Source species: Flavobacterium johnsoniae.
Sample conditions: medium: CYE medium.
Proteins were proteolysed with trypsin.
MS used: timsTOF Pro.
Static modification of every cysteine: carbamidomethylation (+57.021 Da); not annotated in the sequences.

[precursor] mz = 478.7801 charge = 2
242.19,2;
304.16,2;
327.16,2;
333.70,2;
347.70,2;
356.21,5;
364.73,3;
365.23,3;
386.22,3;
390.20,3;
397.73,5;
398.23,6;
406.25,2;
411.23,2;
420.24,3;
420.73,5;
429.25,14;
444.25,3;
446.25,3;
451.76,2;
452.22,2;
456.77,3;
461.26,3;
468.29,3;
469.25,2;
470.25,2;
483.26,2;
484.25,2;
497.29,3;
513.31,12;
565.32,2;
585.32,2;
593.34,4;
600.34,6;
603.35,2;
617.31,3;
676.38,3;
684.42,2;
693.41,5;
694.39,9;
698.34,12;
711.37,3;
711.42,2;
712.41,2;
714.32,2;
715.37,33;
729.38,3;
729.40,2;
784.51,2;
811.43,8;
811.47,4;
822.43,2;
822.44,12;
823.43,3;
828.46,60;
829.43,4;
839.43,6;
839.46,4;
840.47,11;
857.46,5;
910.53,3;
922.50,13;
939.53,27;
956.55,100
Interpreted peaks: 444.25 y4, 600.34 y5, 715.37 y6, 828.46 y7, 242.19 b2, 513.31 b4, 711.42 b6, 356.21 b6^2, 839.46 b7, 420.24 b7^2, 698.34 y6-NH3, 811.43 y7-NH3, 593.34 b5-NH3, 693.41 b6-H2O, 694.39 b6-NH3, 347.70 b6-NH3^2, 822.44 b7-NH3, 411.23 b7-H2O^2, 956.55 prec
Candidate peptides: {"KLDRPTQV": 0.99}
Mods: none
Molecular formula: C41H73N13O13
Monoisotopic mass: 955.5451 Da
Bond coverage: 6 of 7
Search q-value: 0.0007
Precursor neutral mass: 955.546 Da
Peptide ends: one end was not made by the enzyme
Order taken from the database: P5-T6